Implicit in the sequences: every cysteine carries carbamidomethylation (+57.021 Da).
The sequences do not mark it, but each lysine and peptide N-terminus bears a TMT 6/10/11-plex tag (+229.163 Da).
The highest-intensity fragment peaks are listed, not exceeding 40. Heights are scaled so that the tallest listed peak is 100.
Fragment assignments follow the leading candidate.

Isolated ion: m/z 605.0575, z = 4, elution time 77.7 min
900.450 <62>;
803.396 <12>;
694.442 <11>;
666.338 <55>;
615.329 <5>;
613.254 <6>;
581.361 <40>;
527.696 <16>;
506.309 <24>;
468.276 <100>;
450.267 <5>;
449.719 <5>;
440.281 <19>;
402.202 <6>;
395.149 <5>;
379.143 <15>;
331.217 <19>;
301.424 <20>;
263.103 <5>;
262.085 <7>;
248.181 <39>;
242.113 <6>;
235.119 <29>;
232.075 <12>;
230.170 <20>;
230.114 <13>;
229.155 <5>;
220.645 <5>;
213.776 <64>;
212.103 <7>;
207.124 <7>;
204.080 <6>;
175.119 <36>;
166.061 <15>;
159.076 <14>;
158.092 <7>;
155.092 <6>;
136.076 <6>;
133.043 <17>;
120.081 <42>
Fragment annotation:
175.119 → y(1) +R
506.309 → y(4) +AFI
666.338 → y(5) +C
803.396 → y(6) +H
402.202 → y(6)²⁺
900.450 → y(7) +P
331.217 → b(1) +T
468.276 → b(2) +H
581.361 → b(3) +L
694.442 → b(4) +L
158.092 → y(1)-NH3
450.267 → b(2)-H2O
440.281 → a(2)
159.076 → int(TG)
204.080 → int(CA-CO)
207.124 → int(PH-CO)
212.103 → int(ATG-H2O)
230.114 → int(ATG)
232.075 → int(CA)
235.119 → int(PH)
262.085 → int(TC)
263.103 → int(FD)
379.143 → int(CAF)
395.149 → int(PHC)
613.254 → int(PHCAF)
120.081 → imm F
133.043 → imm C(cam)
230.170 → whole tag
First choice: THLLTCATGAFDPHCAFIR
Conf.: 0.99
Calculated mass: 2416.1983 Da
Precursor error: +1.1 ppm
Protein: Semaphorin-3E (Sema3e, P70275)
Protein positions: 128-146
Taxon: Mus musculus
Order taken from the database: T5-D12, A16-I18

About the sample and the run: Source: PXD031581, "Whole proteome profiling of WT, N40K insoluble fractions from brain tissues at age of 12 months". The sample originates from Mus musculus. Enzyme used for proteolysis: trypsin. Spectra from Q Exactive HF, fragmentation method HCD.